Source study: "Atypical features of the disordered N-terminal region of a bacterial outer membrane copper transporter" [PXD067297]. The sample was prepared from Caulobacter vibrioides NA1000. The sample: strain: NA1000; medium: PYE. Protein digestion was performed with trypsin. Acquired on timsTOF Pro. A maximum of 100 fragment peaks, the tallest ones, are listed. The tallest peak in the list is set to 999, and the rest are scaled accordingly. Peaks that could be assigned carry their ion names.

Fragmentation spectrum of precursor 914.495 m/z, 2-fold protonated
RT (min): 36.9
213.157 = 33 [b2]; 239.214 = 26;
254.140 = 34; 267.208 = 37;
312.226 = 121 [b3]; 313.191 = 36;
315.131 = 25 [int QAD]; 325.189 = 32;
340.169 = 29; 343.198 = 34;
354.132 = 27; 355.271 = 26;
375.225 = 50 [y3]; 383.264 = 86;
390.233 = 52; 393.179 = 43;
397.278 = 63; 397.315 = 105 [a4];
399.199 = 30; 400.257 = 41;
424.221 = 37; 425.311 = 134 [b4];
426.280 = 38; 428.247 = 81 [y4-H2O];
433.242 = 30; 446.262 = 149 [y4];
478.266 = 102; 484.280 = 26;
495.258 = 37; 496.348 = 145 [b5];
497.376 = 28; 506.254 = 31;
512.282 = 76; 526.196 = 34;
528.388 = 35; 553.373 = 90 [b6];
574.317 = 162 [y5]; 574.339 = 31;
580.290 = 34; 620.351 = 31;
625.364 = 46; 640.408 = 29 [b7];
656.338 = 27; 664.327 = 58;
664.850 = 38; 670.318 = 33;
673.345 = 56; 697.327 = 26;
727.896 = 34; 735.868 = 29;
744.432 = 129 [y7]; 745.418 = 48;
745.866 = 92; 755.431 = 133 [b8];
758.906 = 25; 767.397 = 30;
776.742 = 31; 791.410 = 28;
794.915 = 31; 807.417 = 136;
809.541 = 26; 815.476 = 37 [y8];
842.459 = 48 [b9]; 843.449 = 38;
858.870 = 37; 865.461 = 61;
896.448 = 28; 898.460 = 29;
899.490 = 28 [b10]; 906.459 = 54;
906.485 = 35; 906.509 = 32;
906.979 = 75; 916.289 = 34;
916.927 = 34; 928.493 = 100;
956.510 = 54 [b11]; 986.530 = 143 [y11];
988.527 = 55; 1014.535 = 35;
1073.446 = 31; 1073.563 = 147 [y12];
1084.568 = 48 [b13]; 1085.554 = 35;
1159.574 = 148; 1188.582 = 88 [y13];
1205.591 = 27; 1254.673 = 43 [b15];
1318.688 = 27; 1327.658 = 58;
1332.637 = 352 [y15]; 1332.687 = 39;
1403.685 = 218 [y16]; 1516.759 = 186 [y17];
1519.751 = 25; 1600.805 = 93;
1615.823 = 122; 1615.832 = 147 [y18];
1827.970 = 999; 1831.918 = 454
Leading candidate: VLVIAGSDSGGGAGIQADIK
Confidence: 0.99
Formula: C78H134N22O28
Intensity explained: 39%
Cleavages seen: 15 of 19
Organism: Caulobacter vibrioides
Precursor neutral mass: 1826.975 Da
Order not shown by the fragments: V1-L2, G14-I15, D18-K20
Likely interfering peptide: QIAGAALGTDGSVDAITAAK, 2+, precursor 915.48. Ions: y4 390.233, b6 512.282, b10 898.460, y14 1318.688, b15 1327.658